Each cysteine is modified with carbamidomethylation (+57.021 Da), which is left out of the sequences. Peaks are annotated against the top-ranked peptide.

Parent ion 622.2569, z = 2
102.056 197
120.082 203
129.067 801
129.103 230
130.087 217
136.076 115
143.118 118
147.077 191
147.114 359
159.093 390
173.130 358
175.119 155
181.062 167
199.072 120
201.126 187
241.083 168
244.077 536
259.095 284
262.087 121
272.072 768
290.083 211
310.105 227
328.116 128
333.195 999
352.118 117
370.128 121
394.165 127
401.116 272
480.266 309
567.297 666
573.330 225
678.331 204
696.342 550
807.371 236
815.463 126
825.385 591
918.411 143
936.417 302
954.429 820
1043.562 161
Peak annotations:
y1: 147.114
y2: 333.195
y3: 480.266
y4: 567.297
y5: 696.342
y6: 825.385
y7: 954.429
b2: 290.083
y1-H2O: 129.103
y1-NH3: 130.087
y5-H2O: 678.331
y6-H2O: 807.371
y7-H2O: 936.417
b2-H2O: 272.072
b3-H2O: 401.116
a1: 102.056
a2: 262.087
internal-Q(+0.98)E-H2O: 241.083
internal-Q(+0.98)E: 259.095
immonium F: 120.082
immonium W: 159.093
Possible sequences:
#1 ECQ(+0.98)EESFWK | near certain
Calculated mass: 1242.4863 Da; Mass error: +10.4 ppm; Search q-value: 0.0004; Order taken from the database: E1-C2

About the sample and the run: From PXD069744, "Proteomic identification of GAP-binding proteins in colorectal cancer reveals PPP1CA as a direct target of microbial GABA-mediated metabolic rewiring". Sample species: Homo sapiens. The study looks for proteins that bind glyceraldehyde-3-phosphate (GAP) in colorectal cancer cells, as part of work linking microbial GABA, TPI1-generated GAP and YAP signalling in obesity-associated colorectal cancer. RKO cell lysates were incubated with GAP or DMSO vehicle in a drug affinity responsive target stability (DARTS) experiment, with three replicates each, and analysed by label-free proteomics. The sample: strain: RKO; material: cell lysate; health: colorectal cancer; treatment: glyceraldehyde 3-phosphate. The digest was prepared with trypsin. Tandem mass spectra were obtained on Orbitrap Fusion Lumos by means of HCD fragmentation.